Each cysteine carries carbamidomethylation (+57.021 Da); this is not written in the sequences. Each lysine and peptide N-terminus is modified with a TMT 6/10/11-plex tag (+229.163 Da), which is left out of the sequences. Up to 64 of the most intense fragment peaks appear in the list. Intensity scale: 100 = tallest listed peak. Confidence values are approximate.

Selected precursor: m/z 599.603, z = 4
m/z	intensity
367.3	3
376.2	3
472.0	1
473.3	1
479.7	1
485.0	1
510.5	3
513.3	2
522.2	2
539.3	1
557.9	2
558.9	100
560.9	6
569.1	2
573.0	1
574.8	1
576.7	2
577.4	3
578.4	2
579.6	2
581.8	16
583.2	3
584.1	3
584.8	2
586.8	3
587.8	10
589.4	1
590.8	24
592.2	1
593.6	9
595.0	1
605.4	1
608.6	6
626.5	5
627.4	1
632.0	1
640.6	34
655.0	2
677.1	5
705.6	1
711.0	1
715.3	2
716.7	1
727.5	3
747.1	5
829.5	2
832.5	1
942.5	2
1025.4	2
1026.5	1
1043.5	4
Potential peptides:
- IGSLDNITHVPGGGN[Deamidated]KK (90%)
Mods: deamidation on N15; Intensity explained: 73%; Cleavages seen: 8 of 16; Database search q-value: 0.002; Observed mass: 2394.383 Da; Order not shown by the fragments: I1-D5, P11-N15
Peak identities: 376.2 y1 | 367.3 y2++ | 558.9 y7++ | 608.6 y8++ | 677.1 y9++ | 727.5 y10++ | 715.3 b5 | 829.5 b6 | 1043.5 b8 | 590.8 b9++ | 640.6 b10++ | 513.3 b8-H2O++ | 581.8 b9-H2O++ | 593.6 y13-H2O+++ or y13-NH3+++

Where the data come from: The study's record names Homo sapiens and Mus musculus. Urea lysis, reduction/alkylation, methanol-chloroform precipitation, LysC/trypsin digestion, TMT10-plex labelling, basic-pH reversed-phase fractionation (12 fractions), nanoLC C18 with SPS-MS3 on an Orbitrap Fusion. Experimental condition: material: hippocampus; tmt channels: Ubqln2 knockout and wild type littermates mixed; method: TMT10-plex SPS-MS3, Orbitrap Fusion; fraction: 1. Digestion: trypsin. Spectra were acquired by CID fragmentation. Low-resolution MS/MS; allow 0.5 m/z on fragment masses.